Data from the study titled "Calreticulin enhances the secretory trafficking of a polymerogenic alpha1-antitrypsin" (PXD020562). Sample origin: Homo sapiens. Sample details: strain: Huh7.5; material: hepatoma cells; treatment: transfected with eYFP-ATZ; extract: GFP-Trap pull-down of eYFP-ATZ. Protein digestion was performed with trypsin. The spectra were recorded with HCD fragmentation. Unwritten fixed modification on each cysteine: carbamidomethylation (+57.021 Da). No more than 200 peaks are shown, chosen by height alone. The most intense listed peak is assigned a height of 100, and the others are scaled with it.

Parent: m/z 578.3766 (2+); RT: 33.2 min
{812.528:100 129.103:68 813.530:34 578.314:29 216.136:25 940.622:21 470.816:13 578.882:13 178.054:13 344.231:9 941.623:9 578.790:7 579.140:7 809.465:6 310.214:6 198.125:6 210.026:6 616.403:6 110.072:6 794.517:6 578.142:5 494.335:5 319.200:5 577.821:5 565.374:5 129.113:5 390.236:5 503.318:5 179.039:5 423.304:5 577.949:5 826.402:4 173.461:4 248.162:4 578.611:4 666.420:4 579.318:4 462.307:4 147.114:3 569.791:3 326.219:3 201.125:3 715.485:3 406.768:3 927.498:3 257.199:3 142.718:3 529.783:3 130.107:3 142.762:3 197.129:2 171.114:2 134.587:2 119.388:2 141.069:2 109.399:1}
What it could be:
1) SKKPVIIAATK (99%)
Chemical formula: C53H98N14O14; Calculated monoisotopic mass: 1154.7387 Da; Bond coverage: 8 of 10; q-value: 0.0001; Protein match: Rho GTPase-activating protein 5 (ARHGAP5, Q13017); Position in protein: 190-200; Protein's organism: Homo sapiens; Residues whose order the peaks leave open: S1-K2, P4-V5
Fragment ions:
y1-H2O	129.103
y1-H2O+i	130.107
y1	147.114
internal PV	197.129
b2-H2O	198.125
b2	216.136
y2	248.162
internal KK	257.199
internal PVI	310.214
y3	319.200
b3-H2O	326.219
b3	344.231
y4	390.236
y8²⁺	406.768
y9-NH3²⁺	462.307
y9²⁺	470.816
internal PVIIA	494.335
y5	503.318
internal PVIIAA	565.374
y6	616.403
y8-H2O	794.517
y8	812.528
y8+i	813.530
y9	940.622
y9+i	941.623